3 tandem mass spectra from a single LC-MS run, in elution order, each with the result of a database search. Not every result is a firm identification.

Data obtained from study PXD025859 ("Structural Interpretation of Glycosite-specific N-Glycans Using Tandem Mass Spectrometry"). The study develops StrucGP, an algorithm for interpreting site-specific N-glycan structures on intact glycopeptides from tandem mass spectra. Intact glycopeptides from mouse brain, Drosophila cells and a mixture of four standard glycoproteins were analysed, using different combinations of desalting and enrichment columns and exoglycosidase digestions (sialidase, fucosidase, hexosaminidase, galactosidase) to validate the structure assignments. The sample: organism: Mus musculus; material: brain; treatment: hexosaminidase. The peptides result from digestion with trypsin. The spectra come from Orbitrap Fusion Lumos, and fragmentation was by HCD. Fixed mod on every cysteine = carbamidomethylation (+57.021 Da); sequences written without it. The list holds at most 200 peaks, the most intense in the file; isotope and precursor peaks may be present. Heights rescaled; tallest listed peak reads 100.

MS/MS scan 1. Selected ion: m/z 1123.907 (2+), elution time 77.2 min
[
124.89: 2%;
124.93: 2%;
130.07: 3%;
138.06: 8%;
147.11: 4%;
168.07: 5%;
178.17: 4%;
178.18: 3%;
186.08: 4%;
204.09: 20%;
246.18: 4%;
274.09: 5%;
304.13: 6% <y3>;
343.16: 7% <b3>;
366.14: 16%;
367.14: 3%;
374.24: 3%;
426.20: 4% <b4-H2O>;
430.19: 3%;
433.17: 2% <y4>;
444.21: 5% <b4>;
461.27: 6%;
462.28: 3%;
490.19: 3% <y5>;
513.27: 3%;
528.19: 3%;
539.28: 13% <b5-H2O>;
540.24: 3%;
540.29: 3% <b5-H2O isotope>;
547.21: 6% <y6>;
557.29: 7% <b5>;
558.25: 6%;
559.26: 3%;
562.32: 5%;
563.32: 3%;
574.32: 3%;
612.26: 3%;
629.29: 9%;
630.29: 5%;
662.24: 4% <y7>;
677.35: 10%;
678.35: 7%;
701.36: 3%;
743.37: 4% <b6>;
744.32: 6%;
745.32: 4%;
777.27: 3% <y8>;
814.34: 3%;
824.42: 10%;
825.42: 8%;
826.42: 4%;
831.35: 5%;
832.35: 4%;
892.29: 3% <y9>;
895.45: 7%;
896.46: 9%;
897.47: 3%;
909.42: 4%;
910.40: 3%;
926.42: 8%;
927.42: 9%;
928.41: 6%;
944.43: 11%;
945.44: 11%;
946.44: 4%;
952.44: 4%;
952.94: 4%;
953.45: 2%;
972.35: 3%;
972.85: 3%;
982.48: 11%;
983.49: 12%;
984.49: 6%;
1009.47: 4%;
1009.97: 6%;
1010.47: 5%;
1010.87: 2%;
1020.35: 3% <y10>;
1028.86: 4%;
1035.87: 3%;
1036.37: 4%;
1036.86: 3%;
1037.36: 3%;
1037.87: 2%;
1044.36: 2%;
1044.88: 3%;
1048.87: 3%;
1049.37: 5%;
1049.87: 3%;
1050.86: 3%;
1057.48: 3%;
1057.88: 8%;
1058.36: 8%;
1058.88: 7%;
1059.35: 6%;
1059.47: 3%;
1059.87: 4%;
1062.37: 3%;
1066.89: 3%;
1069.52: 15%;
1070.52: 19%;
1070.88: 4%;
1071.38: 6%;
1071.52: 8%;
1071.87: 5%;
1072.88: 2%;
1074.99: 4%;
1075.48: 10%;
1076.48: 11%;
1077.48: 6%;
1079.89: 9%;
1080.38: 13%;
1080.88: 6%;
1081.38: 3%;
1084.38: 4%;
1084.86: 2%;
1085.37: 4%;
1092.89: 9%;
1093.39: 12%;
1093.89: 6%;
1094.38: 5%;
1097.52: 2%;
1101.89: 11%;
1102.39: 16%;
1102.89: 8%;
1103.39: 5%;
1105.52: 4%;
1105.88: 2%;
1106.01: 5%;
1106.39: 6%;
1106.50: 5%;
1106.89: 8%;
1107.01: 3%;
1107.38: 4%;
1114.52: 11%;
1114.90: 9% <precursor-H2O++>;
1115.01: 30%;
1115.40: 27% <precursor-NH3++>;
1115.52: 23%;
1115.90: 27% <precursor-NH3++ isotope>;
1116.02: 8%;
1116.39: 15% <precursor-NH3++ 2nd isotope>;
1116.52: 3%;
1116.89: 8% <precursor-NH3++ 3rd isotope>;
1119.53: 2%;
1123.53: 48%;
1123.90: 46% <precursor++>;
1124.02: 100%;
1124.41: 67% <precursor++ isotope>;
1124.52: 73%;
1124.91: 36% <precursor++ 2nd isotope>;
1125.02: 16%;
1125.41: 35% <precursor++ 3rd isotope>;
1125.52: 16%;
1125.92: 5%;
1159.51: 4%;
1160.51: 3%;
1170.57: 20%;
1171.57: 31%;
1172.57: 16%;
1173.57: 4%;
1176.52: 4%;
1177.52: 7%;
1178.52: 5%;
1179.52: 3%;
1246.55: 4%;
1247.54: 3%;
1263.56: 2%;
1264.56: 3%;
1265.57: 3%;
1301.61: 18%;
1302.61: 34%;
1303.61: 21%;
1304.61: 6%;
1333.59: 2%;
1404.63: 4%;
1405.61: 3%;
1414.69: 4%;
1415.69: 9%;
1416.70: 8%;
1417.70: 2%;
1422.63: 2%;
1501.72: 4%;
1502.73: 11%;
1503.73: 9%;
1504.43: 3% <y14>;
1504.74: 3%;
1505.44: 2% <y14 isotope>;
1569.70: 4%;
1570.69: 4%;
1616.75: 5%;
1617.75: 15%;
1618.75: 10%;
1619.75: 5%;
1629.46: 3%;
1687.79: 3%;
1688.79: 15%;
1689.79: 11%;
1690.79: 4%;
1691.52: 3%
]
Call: DNLTLWTSDQQDDDGGEGNN, carrying an iron(III) ion in place of three protons (+52.911 Da) at an undetermined site
Certainty: 40%
Neutral mass: 2245.799 Da

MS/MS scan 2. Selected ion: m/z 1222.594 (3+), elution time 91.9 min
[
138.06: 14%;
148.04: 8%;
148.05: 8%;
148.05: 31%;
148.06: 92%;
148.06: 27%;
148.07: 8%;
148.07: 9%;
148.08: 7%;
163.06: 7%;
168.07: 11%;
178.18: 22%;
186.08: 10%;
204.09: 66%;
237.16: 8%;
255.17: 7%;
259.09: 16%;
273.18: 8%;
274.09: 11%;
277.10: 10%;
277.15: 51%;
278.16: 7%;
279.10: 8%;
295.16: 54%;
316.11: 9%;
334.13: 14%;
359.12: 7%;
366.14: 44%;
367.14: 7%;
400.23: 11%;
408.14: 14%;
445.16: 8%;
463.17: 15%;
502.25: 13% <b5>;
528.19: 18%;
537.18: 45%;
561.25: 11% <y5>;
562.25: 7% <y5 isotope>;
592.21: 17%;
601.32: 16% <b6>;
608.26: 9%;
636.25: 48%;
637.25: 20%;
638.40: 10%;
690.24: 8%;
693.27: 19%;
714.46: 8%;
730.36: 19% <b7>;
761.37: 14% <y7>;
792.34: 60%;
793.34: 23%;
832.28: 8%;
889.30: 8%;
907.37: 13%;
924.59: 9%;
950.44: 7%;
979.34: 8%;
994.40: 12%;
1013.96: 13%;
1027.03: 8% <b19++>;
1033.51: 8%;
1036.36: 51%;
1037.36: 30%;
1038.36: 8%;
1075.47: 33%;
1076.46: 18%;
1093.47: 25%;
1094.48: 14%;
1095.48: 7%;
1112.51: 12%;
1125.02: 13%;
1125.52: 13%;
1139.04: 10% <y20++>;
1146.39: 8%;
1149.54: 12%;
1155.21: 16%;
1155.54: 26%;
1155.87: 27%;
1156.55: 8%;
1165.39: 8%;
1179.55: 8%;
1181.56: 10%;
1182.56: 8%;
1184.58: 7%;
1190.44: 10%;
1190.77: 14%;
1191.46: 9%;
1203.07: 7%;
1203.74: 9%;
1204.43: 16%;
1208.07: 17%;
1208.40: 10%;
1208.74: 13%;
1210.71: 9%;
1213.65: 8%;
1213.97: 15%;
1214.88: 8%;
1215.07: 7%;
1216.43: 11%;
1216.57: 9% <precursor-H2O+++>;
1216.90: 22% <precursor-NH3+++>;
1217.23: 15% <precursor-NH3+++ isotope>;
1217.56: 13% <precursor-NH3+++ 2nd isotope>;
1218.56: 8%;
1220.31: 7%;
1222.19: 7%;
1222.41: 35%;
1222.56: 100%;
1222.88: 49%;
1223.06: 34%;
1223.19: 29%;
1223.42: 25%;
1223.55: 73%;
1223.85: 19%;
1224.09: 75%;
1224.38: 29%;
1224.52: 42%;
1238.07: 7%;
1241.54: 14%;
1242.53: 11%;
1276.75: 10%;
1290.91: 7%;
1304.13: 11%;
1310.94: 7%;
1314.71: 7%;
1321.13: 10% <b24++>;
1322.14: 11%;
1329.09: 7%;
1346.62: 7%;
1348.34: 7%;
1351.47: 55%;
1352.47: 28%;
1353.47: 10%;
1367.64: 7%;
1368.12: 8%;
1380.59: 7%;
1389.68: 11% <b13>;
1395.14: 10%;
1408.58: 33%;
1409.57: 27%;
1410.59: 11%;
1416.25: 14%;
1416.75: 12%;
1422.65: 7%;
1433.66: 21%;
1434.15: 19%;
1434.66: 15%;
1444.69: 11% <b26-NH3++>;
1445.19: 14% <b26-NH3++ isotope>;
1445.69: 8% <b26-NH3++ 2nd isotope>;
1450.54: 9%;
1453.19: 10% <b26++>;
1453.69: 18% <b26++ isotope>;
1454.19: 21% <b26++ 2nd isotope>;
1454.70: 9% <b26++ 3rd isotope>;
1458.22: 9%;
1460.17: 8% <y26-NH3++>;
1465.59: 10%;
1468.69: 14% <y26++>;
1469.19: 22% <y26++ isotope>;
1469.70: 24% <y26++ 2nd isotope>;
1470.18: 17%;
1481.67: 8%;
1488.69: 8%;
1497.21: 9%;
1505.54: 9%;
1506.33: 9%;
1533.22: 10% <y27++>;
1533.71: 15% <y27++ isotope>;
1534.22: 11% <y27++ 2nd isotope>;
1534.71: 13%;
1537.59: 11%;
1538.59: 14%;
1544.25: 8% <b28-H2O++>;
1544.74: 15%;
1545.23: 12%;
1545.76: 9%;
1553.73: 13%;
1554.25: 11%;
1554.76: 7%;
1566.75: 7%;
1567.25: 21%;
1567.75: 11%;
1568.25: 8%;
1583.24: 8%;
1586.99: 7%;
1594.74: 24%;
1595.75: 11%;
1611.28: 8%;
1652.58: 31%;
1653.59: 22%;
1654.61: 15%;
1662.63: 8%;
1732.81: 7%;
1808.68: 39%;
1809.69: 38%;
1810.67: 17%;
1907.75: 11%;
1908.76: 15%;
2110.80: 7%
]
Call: VSDTVVEPYNATLSVHQLVENTDETYSIDNEAL
Certainty: 90%
Elemental formula: C158H245N39O61; Bond coverage: 8 of 32; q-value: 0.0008; Neutral mass: 3664.760 Da; Order not fixed by the main ion series: V1-V5, P8-L13, S14-V19, E20-E24, T25-Y26, S27-I28, D29-L33

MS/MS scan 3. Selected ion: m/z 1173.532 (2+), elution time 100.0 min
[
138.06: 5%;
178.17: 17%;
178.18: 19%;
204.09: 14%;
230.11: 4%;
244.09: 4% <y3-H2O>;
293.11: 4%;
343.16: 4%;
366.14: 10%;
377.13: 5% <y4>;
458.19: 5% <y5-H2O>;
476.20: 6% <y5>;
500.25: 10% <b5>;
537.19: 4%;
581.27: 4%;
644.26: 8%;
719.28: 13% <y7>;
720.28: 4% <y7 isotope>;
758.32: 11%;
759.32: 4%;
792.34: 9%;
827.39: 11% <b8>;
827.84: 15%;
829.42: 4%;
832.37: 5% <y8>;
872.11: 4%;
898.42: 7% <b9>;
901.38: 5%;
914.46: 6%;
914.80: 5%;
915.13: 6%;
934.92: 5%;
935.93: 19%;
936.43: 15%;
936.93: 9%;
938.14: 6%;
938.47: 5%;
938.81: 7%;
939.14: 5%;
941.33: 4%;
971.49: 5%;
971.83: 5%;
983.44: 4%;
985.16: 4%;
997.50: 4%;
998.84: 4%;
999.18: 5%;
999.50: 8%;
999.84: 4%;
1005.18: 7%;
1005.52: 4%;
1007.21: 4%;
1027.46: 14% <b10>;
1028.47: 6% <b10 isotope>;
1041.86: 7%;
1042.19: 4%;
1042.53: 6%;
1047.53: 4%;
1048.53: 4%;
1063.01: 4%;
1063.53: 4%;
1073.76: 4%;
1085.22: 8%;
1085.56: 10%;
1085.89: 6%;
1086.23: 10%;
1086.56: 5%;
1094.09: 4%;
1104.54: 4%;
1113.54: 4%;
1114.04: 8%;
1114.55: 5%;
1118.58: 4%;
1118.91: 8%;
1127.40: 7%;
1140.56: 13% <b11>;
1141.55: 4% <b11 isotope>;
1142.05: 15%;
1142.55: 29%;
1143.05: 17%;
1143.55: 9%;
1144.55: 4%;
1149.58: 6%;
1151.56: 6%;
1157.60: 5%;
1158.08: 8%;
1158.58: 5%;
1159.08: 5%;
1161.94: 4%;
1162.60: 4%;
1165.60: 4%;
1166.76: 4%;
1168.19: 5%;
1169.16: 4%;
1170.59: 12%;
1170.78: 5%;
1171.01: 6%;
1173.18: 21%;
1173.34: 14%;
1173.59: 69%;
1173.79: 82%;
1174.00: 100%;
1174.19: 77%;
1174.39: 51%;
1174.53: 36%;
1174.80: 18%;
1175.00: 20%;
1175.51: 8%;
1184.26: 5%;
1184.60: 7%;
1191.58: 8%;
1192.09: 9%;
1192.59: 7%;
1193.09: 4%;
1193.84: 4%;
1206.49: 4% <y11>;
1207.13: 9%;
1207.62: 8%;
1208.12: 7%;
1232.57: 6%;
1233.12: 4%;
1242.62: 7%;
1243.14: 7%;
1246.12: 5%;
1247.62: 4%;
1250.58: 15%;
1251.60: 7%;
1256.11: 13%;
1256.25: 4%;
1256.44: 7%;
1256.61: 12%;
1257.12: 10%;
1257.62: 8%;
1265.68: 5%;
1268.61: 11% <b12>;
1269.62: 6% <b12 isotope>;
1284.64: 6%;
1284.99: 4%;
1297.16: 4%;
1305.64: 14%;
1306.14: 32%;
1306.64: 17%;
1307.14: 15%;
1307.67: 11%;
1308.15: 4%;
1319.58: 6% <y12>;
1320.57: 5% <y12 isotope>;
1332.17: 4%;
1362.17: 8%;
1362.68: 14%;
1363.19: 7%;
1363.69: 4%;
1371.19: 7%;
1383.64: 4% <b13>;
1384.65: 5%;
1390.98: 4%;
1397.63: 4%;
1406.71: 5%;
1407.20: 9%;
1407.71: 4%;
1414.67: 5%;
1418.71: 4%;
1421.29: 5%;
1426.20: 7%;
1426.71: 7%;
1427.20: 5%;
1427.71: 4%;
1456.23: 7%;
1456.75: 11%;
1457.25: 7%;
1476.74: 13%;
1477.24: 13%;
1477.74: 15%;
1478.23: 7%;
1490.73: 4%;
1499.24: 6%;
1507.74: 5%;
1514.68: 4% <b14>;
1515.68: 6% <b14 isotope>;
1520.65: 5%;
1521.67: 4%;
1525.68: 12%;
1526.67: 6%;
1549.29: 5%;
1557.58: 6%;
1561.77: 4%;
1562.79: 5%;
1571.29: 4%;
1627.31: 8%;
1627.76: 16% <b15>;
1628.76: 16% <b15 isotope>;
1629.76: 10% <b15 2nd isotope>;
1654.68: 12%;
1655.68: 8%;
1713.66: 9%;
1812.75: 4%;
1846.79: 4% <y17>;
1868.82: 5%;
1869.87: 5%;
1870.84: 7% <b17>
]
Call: SLGQNPTEAELQDMINEVDADG
Certainty: 99%
Elemental formula: C95H152N26O41S; Bond coverage: 11 of 21; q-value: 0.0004; Neutral mass: 2345.049 Da; Order not fixed by the main ion series: S1-N5, P6-E8, N16-E17, D19-G22